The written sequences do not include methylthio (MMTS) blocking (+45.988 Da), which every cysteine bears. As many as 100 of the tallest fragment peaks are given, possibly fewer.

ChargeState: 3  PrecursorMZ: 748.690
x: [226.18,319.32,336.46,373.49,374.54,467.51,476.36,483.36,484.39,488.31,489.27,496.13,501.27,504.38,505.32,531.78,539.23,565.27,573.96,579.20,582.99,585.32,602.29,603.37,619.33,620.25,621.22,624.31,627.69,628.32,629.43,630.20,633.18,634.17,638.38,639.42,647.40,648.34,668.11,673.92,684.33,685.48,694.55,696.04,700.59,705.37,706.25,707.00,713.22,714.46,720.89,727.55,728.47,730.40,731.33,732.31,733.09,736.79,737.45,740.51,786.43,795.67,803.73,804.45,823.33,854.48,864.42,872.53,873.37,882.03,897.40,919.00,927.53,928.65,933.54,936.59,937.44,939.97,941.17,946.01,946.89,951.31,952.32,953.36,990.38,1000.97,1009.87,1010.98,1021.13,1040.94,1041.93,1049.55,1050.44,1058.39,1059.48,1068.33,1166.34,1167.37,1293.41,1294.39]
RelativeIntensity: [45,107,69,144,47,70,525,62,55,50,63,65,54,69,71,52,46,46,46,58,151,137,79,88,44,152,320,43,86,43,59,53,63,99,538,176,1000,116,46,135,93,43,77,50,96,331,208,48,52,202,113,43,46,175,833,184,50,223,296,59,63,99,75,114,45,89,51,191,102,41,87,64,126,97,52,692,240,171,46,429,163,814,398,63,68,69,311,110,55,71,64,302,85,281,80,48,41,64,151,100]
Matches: {"KPKPHSEGESSEPSEHQPEK": 0.99}
Elemental formula: C94H146N28O36
Monoisotopic mass: 2243.0455 Da
Cleavages seen: 14 of 19
Source protein: Uncharacterized protein (BEMITA_LOCUS8609, A0A9P0AFT7)
Organism: Bemisia tabaci
Order taken from the database: H5-E7, G8-E9, S14-E15, P18-E19
Assignments: b12^2 at 647.40 | y8 at 951.31 | b17^2 at 936.59 | y5 at 638.38 | y8^2 at 476.36 | y17^2 at 946.01 | y8 isotope at 952.32 | y18^2 at 1009.87 | b19^2 at 1049.55 | y19^2 at 1058.39 | b16^2 at 872.53 | y5 isotope at 639.42 | b14-18^2 at 730.40 | y5-18 at 620.25 | b11^2 at 582.99 | b12 at 1293.41 | y18^3 at 673.92 | b17-18^2 at 927.53 | b7 at 804.45 | y13^2 at 720.89 | b12 isotope at 1294.39 | y7 at 854.48 | y16^2 at 897.40 | y11^2 at 627.69 | b9 at 990.38 | b7-18 at 786.43 | y4 at 501.27 | b13^2 at 696.04 | b10^2 at 539.23

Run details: Organism of origin: Bemisia tabaci. Experimental condition: material: whole adult insects; medium: cotton seedlings. Proteins were cut into peptides with trypsin. The instrument was LTQ Orbitrap Velos. Fragment tolerance: 0.5 m/z.